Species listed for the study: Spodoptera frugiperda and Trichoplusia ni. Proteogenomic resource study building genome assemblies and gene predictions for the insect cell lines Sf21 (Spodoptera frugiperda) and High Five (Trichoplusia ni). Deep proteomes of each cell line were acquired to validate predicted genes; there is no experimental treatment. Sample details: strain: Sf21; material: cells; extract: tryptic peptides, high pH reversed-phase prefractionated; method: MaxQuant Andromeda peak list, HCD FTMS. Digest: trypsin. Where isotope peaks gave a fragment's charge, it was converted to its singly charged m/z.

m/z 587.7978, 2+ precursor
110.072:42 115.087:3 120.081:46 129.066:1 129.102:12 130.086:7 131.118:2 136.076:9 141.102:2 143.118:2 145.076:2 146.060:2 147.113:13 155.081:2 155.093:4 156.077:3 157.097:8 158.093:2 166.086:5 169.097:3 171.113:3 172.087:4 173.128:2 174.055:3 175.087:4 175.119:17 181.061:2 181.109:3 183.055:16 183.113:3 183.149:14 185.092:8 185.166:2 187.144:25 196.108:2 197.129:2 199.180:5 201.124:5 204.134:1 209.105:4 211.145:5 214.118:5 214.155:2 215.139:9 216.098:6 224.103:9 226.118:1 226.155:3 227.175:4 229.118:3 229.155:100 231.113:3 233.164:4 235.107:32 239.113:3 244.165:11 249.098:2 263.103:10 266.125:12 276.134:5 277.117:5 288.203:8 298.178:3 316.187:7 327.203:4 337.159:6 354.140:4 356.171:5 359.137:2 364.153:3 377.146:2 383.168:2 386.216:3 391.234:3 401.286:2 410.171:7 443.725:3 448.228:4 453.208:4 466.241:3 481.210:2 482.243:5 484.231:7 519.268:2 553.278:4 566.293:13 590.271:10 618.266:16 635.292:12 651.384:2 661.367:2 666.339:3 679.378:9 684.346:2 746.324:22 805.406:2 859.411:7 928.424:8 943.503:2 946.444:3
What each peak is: 229.155 is y2 +PL | 316.187 is y3 +S | 263.103 is b2 +DF | 410.171 is b3 +F | 481.210 is b4 +A | 618.266 is b5 +H | 746.324 is b6 +Q | 859.411 is b7 +I | 946.444 is b8 +S | 211.145 is y2-H2O | 298.178 is y3-H2O | 928.424 is b8-H2O | 235.107 is a2 | 590.271 is a5 | 157.097 is int SP-CO | 173.128 is int IS-CO | 181.109 is int AH-CO | 183.113 is int IS-H2O | 185.092 is int SP | 201.124 is int IS | 209.105 is int AH | 266.125 is int HQ | 337.159 is int AHQ | 356.171 is int FAH | 466.241 is int HQIS | 484.231 is int FAHQ | 110.072 is Imm-H | 120.081 is Imm-F
ID: DFFAHQISPL [99%]
Molecular formula: C56H79N13O15
Calculated mass: 1173.5819 Da
Error: -0.7 ppm
Cleavages seen: 7 of 9
Observed mass: 1173.581 Da